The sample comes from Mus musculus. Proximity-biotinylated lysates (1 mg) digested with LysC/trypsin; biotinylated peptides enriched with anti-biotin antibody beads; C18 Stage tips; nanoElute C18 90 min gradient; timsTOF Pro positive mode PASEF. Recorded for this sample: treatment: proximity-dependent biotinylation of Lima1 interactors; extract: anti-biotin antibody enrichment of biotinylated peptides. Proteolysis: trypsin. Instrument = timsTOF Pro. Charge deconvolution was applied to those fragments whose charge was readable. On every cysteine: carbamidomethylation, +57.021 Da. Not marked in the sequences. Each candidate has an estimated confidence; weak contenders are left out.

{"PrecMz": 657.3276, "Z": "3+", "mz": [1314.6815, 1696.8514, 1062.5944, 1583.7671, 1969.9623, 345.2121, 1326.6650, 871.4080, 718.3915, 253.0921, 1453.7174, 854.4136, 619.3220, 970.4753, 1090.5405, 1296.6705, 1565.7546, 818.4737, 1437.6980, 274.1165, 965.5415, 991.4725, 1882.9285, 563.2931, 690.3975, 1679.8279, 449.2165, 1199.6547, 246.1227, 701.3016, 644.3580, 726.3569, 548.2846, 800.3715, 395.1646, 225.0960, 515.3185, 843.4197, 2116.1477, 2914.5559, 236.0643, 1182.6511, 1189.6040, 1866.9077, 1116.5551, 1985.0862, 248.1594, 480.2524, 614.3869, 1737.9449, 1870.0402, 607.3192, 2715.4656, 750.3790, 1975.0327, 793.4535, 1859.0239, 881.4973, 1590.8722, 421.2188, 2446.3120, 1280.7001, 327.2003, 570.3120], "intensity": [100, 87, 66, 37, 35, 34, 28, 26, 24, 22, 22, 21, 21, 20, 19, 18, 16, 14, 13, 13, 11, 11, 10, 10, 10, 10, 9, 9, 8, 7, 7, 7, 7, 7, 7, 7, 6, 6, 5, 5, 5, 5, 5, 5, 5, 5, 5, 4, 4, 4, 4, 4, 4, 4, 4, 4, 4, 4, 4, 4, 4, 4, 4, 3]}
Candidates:
1) SWLEQHVVHQYWTTR [99%]
Calculated mass: 1968.9595 Da; Explained intensity: 38%; Protein: Gamma-tubulin complex component 5 (Tubgcp5, Q8BKN5); Neutral mass: 1968.961 Da; Residues the ladder does not order: E4-Q5, W12-R15
Ions assigned: y4+ 563.2931, y5+ +Y 726.3569, y6+ +Q 854.4136, y7+ +H 991.4725, y8+ +V 1090.5405, y9+ +V 1189.6040, y10+ +H 1326.6650, y12+ +EQ 1583.7671, y13+ +L 1696.8514, y14+ +W 1882.9285, b2+ +SW 274.1165, b9+ 1116.5551, y11-NH3+ 1437.6980, y12-H2O+ 1565.7546, y13-NH3+ 1679.8279, a2+ 246.1227, parent+ 1969.9623, int EQH 395.1646